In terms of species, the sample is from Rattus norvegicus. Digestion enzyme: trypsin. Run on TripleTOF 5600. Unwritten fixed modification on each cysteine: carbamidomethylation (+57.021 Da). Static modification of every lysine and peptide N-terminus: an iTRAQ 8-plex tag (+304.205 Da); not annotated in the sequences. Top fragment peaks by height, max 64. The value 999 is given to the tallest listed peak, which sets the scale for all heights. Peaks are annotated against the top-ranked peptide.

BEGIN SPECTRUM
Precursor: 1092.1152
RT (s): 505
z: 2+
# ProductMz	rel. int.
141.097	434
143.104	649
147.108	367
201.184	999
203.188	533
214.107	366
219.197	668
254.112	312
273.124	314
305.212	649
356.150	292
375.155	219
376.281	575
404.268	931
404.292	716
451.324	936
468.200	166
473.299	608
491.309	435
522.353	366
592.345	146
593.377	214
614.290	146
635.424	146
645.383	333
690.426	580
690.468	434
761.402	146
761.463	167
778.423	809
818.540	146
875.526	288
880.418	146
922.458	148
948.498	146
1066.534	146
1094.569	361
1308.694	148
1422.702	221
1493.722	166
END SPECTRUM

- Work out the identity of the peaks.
  451.32 -> y1+ +K, 522.35 -> y2+ +A, 875.53 -> y7+, 491.31 -> b2+ +VS, 778.42 -> b5+ +TAD, 1094.57 -> b8+ +STQ, 1422.70 -> b12+, 1493.72 -> b13+ +A, 473.30 -> b2-H2O+, 645.38 -> b4-H2O+, 948.50 -> b7-H2O+, 376.28 -> a1+, 305.21 -> cleaved tag

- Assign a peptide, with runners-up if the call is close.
  VSTADSTQVDGGAPAAK, probability 0.99